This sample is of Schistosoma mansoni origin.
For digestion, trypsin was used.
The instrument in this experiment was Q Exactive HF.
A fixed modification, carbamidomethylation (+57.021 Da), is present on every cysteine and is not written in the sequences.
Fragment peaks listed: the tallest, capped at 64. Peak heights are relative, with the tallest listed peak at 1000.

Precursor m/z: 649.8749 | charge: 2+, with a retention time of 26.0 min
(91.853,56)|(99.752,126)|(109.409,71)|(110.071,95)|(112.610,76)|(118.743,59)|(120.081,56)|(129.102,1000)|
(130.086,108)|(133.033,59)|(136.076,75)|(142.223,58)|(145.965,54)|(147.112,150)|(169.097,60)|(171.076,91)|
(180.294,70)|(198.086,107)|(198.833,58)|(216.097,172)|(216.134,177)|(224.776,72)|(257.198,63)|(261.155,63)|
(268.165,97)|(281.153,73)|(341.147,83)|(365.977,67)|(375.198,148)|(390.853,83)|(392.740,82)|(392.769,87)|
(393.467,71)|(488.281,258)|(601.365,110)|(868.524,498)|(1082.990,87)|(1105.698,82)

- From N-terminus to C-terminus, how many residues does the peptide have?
  Its length is 12 residues.

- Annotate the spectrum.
  y(1) +K	147.112
y(2) +N	261.155
y(3) +N	375.198
y(4) +L	488.281
y(5) +L	601.365
y(8) +PAV	868.524
b(2) +QS	216.097
y(1)-H2O	129.102
y(1)-NH3	130.086
b(2)-H2O	198.086
int. PAV	268.165

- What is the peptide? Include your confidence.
  * QSSKPAVLLNNK, 99%

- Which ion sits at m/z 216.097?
  The ion b(2) accounts for m/z 216.097: the first 2 residues (QS), charge 1+.

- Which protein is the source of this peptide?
  HABP4_PAI-RBP1 domain-containing protein (G4VL28), residues 279 to 290 (shared; other genes: 1).

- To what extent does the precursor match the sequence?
  The error is -0.1 ppm, given a calculated m/z of 649.8750.